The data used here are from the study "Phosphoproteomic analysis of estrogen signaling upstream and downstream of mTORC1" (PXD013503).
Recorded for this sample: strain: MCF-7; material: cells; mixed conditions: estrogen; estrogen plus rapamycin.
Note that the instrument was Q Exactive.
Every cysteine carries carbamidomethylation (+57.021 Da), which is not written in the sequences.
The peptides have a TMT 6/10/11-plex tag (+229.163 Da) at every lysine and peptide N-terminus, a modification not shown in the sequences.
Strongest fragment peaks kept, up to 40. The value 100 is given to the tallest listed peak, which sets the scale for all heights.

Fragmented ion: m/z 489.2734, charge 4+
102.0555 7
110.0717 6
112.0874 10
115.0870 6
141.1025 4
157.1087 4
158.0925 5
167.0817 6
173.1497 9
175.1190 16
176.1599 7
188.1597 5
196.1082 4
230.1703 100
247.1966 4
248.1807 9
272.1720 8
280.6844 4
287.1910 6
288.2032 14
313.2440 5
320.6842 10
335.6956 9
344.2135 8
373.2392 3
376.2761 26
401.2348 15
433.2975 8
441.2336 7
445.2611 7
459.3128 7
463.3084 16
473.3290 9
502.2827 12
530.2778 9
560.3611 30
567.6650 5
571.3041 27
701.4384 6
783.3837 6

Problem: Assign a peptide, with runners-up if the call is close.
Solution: NTGS[Phospho]PDRKPSK (99%)

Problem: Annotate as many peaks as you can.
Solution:
imm R-NH3	112.09
tag ion	230.17
y3-NH3^2+	272.17
y3^2+	280.68
b1	344.21
y1	376.28
b2	445.26
y4^2+	459.31
y2	463.31
b3	502.28
y3	560.36
b4-H3PO4	571.30
b6-H3PO4	783.38

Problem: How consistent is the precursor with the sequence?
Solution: m/z calculated: 489.2736. Resulting error: -0.4 ppm.

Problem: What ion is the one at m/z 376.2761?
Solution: Peak m/z 376.2761 -> y1: the last residue (K), charge 1+.

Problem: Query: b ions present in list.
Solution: b1, b2 and b3.